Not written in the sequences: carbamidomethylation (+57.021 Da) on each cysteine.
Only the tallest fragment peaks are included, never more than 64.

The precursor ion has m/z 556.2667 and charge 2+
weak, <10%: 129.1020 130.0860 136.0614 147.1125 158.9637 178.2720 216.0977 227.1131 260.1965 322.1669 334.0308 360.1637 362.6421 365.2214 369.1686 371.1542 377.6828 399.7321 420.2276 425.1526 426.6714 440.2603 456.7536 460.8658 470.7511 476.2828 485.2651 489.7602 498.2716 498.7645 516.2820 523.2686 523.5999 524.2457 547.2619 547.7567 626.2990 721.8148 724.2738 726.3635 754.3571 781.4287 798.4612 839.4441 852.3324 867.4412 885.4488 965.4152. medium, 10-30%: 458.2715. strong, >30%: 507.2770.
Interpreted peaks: 129.1020 = y1-H2O; 130.0860 = y1-NH3; 147.1125 = y1; 216.0977 = b2; 260.1965 = y2; 362.6421 = b6^2; 365.2214 = y6^2; 377.6828 = b7-H3PO4^2; 399.7321 = y7-H3PO4^2; 426.6714 = b7^2; 456.7536 = y8-H3PO4^2; 507.2770 = precursor-H3PO4^2; 547.2619 = precursor-H2O^2; 547.7567 = precursor-NH3^2; 626.2990 = b6-H3PO4; 724.2738 = b6; 754.3571 = b7-H3PO4; 798.4612 = y7-H3PO4; 852.3324 = b7; 867.4412 = b8-H3PO4; 965.4152 = b8
Rank 1: TNS[Phospho]RANQLK
Chance of being right: 99%
Other possibilities: none close
Chemical formula: C41H75N16O18P | Monoisotopic mass: 1110.5183 Da | Bonds covered: 5 of 8 | Neutral mass: 1110.519 Da

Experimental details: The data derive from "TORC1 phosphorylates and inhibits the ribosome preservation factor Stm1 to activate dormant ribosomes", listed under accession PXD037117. Species in the dataset: Saccharomyces cerevisiae and Homo sapiens. Experimental condition: extract: phosphopeptides (Fe(III)-IMAC enrichment). Note that the instrument was Orbitrap Fusion Lumos.